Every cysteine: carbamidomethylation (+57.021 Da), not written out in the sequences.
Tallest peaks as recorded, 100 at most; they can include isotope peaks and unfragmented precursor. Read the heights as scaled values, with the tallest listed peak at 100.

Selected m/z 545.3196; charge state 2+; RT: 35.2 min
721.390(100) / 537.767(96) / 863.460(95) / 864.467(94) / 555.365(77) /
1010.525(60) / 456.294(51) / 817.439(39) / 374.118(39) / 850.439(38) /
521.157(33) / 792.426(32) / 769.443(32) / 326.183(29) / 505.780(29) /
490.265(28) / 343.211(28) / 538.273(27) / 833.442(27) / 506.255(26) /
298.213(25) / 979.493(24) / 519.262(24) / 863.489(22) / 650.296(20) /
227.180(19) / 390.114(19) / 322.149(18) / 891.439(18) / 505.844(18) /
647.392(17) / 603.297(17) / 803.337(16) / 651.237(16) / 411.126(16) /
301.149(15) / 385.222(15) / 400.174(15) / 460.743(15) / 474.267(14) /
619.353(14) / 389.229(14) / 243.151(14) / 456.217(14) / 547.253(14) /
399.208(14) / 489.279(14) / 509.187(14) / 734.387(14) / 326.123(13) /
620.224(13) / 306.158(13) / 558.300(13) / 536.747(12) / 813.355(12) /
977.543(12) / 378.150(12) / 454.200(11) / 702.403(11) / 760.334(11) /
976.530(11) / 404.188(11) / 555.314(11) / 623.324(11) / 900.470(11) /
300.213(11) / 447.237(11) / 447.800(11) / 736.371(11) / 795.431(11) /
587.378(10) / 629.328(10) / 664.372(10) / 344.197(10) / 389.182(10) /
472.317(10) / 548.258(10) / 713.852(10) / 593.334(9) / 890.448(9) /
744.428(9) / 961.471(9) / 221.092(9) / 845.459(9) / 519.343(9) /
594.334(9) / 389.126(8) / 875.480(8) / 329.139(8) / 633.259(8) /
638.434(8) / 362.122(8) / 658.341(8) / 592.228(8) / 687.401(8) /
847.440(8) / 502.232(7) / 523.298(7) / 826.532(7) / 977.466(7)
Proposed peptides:
* LLAAGAEFIGK, 99%
Modifications: none | Formula: C51H84N12O14 | Error: +1.5 ppm | Protein: Amidase domain-containing protein (BruAb2_0098, Q579Y5) | Location: 68-78 | Species: Brucella abortus | Residues whose order the peaks leave open: E7-K11
Peaks accounted for: 227.180 b2, 298.213 b3, 593.334 y5, 664.372 y6, 721.390 y7, 792.426 y8, 845.459 y9-H2O, 863.460 y9, 864.467 y9 iso1, 976.530 y10

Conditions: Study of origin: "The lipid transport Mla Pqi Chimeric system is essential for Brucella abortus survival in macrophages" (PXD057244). Taxon: Brucella abortus. The study characterises Mpc, a lipid transport complex with homology to the Mla and Pqi systems, in Brucella abortus, looking at its roles in envelope stress tolerance, macrophage survival and outer membrane vesicle lipid composition. This proteomics dataset is a Strep-tag pull-down of MpcA from a strain carrying chromosomal MpcA-StrepTag, used to identify its interaction partners. For digestion, trypsin was used. The mass spectrometer used for acquisition was timsTOF Pro.